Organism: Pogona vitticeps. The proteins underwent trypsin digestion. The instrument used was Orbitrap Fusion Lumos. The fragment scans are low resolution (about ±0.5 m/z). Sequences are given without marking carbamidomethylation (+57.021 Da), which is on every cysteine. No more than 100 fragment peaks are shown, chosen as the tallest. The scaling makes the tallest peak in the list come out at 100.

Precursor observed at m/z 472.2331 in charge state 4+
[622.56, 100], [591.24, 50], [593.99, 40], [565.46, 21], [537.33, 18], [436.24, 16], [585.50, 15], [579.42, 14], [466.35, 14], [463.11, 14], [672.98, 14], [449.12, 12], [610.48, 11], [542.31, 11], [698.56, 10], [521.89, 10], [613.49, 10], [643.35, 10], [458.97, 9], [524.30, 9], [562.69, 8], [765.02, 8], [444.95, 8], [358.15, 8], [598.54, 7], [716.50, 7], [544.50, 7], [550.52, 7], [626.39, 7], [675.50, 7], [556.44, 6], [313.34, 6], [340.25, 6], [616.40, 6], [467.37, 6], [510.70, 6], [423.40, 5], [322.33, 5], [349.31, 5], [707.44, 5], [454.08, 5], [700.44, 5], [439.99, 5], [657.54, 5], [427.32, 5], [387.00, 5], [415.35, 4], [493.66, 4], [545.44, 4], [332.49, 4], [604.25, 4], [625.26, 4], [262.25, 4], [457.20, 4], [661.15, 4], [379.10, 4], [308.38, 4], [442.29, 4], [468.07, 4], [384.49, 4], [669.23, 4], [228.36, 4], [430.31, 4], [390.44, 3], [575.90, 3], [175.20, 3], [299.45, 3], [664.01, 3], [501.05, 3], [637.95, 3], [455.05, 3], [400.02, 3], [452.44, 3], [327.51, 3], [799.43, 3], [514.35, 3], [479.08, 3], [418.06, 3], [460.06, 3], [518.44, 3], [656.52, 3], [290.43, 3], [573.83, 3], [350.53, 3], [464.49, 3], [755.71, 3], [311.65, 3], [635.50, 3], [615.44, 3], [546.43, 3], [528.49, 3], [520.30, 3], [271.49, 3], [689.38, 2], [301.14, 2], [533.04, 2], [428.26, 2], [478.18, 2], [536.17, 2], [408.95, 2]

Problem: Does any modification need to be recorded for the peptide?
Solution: No reportable modification.

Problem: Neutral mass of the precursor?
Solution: Neutral mass = 4 × (m/z − 1.00728) = 1884.903 Da.

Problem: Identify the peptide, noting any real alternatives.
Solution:
- GGSRPSTGGSSRYVTSSSR	high, 99%

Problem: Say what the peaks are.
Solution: y12++ 622.56; y17+++ 591.24; y11++ 593.99; y10++ 565.46; y5 537.33; y4 436.24; b11++ 466.35; y13++ 672.98; y13+++ 449.12; y18+++ 610.48; b6 542.31; y9++ 521.89; y12-H2O++ 613.49; b7 643.35; b6-H2O 524.30; y16+++ 562.69; y15++ 765.02; b4 358.15; y3 349.31; b8 700.44; y2 262.25; y7 799.43

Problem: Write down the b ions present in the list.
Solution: b4, b6, b7, b8 and b11.

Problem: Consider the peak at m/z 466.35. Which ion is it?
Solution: The identity of the m/z 466.35 peak is b11++: the first 11 residues (GGSRPSTGGSS), charge 2+.